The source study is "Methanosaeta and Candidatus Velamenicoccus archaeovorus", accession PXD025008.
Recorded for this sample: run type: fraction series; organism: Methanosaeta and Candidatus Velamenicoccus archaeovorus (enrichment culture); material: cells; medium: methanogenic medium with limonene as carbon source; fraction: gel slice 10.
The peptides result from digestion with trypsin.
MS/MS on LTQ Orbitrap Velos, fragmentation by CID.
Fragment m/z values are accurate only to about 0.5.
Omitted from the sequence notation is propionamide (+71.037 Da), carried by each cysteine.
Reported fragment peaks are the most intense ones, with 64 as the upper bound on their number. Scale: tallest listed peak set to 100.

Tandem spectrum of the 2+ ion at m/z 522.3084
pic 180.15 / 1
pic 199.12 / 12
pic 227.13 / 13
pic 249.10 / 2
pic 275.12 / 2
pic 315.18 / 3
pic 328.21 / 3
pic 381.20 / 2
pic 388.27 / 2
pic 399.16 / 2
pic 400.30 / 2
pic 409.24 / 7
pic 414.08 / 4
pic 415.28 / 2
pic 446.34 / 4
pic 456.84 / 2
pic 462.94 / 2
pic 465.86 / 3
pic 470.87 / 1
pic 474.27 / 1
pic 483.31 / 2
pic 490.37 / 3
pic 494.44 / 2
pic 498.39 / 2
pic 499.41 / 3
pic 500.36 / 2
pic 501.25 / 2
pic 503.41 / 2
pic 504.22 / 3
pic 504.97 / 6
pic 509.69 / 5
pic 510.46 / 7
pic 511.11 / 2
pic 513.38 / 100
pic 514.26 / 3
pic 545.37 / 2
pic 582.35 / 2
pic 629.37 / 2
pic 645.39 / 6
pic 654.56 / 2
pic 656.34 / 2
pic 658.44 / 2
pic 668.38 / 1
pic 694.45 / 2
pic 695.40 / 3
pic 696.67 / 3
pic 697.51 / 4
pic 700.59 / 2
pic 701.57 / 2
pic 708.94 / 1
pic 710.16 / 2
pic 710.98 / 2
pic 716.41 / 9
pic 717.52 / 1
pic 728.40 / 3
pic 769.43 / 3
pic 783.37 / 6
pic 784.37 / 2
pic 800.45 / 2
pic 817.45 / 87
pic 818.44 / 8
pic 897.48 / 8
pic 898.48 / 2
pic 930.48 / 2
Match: IITAEQLQK (99%)
Modifications: none | Calculated monoisotopic mass: 1042.6023 Da | Explained intensity: 70% | Cleavages seen: 6 of 8 | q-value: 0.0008 | Precursor neutral mass: 1042.602 Da | Order taken from the database: E5-L7
Fragment ions: 645.39 (y5+); 716.41 (y6+ +A); 817.45 (y7+ +T); 409.24 (y7++); 930.48 (y8+ +I); 465.86 (y8++); 227.13 (b2+ +II); 328.21 (b3+ +T); 769.43 (b7+); 897.48 (b8+ +Q); 800.45 (y7-NH3+); 381.20 (b4-H2O+); 199.12 (a2+); 513.38 (precursor-H2O++); 717.52 (y6+ M+1); 818.44 (y7+ M+1); 898.48 (b8+ M+1)